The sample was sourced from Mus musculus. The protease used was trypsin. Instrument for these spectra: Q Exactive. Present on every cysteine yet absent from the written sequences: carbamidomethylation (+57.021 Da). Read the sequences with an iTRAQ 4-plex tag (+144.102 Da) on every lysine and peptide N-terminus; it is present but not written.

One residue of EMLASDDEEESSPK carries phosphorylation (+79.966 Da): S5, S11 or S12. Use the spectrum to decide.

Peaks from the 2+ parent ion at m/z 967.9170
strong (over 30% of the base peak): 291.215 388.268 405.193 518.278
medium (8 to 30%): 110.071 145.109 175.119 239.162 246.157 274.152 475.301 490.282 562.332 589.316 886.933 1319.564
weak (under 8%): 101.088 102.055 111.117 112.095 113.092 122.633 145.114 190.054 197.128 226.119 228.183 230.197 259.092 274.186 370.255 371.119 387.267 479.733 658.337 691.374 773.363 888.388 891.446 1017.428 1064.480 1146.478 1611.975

The site turns out to be S5: EMLAS[Phospho]DDEEESSPK. A modification at S5 accounts for y4 at 562.332, y5 at 691.374 and y8 at 1064.480, whereas one at S11 does not. Judged by y3 at 475.301, y4 at 562.332 and y5 at 691.374, the fit is to S5 and not to S12.

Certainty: 99%
Assignments: immonium E at 102.055, whole tag at 145.109, a1 at 246.157, int(EE) at 259.092, b1 at 274.152, y1-NH3 at 274.186, y1 at 291.215, y2-H2O at 370.255, y2 at 388.268, b2 at 405.193, y3 at 475.301, a3 at 490.282, b3 at 518.278, y4 at 562.332, b4 at 589.316, b5-H3PO4 at 658.337, y5 at 691.374, b6-H3PO4 at 773.363, b7-H3PO4 at 888.388, b8-H3PO4 at 1017.428, y8 at 1064.480, b9-H3PO4 at 1146.478, y11-H3PO4 at 1319.564